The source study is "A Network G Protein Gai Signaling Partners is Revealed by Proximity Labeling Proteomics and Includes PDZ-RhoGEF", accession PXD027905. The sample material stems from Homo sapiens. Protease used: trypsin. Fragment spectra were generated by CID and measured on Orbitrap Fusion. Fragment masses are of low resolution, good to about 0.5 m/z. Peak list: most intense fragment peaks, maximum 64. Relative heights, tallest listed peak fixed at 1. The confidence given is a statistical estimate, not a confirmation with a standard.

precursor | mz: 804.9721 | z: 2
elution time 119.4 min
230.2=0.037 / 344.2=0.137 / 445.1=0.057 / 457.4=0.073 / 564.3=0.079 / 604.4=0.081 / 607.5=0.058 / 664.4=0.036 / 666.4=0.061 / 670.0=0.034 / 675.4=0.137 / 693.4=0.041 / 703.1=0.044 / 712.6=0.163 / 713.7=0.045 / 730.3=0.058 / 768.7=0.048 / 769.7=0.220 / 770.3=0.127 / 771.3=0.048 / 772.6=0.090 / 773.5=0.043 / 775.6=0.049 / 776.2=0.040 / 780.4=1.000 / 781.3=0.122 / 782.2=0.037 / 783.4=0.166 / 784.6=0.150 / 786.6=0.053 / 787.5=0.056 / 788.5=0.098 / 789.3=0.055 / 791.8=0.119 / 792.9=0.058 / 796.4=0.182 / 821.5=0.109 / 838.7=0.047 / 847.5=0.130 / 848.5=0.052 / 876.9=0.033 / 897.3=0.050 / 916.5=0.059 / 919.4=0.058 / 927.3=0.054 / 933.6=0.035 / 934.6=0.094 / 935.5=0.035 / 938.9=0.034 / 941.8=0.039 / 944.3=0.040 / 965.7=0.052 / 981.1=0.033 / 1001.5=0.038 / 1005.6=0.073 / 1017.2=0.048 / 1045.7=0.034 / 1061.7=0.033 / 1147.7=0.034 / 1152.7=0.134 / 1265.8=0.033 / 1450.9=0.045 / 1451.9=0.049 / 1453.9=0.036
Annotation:
564.3 y3
693.4 y4
821.5 y5
934.6 y6
1005.6 y7
1152.7 y8
1265.8 y9
344.2 b1
457.4 b2
604.4 b3
675.4 b4
788.5 b5
1045.7 b7
789.3 b5 isotope
935.5 y6 isotope
Leading candidate: [TMT6plex]-NIFAIQETSK[TMT6plex] 0.99
PTMs: a TMT 6/10/11-plex tag on the N-terminus and a TMT 6/10/11-plex tag on K10; Elemental formula: C67[13C]8H123N15[15N]2O21; Precursor mass error: +0.5 ppm; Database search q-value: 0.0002; Protein match: Isoform Sp100-C of Nuclear autoantigen Sp-100 (SP100, P23497-4); Position in protein: 870-879; Precursor neutral mass: 1607.930 Da